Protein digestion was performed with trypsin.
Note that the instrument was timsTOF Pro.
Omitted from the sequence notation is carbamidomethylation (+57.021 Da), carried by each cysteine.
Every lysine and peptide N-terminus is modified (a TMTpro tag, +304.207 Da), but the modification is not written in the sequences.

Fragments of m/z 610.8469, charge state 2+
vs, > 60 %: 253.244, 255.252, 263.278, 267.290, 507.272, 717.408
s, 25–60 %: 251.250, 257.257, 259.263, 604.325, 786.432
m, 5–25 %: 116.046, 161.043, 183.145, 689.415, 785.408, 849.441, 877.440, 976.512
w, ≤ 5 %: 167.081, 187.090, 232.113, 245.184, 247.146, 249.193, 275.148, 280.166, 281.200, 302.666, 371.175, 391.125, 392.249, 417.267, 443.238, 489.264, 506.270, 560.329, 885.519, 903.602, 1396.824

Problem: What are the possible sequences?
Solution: SDPLCVLL
Confidence: very high, 99%

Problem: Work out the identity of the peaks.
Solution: 245.184: y2+, 392.249: b1+, 507.272: b2+, 604.325: b3+, 717.408: b4+, 877.440: b5+, 976.512: b6+, 489.264: b2-H2O+, 689.415: a4+, 849.441: a5+, 371.175: int PLC